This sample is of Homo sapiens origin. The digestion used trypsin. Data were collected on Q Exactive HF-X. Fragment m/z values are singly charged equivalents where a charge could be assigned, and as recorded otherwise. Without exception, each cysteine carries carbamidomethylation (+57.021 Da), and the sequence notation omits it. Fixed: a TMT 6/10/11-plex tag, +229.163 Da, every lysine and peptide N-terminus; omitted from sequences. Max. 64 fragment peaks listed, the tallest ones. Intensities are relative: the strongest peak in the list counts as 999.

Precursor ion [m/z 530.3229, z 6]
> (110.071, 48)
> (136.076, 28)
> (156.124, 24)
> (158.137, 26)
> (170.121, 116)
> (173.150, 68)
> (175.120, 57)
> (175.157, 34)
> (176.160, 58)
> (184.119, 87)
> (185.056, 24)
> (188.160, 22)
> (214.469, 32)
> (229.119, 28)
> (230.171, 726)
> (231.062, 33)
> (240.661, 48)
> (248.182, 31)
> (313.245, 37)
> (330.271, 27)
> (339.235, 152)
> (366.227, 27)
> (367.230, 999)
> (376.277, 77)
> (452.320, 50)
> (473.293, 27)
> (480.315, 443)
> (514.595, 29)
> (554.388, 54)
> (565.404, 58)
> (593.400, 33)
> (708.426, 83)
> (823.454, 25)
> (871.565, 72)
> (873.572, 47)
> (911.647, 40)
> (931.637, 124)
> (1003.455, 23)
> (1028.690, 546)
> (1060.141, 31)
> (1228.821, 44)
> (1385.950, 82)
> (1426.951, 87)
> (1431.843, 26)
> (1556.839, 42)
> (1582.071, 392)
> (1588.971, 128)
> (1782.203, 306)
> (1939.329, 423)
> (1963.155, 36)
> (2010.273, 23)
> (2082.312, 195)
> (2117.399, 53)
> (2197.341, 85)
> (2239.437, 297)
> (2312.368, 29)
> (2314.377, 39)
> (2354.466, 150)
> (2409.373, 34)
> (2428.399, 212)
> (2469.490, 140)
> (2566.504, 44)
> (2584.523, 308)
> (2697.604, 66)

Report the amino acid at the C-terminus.
Lysine, symbol K.

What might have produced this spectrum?
HLLDDN(+0.98)GQDKPVKPPTKK
Posterior probability: 0.95

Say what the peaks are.
376.277 → y1+
931.637 → y4+
1028.690 → y5+
1385.950 → y6+
1582.071 → y8+
1939.329 → y9+
2239.437 → y12+
2354.466 → y13+
2469.490 → y14+
2584.523 → y15+
2697.604 → y16+
367.230 → b1+
184.119 → b1++
480.315 → b2+
240.661 → b2++
593.400 → b3+
708.426 → b4+
823.454 → b5+
2566.504 → y15-H2O+
339.235 → a1+
452.320 → a2+
565.404 → a3+
229.119 → LD internal
231.062 → DD internal
473.293 → DK internal
554.388 → KPV internal
911.647 → KPVK internal
110.071 → imm. H
230.171 → tag ion

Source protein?
Calpastatin (CAST, P20810), residues 620 to 637.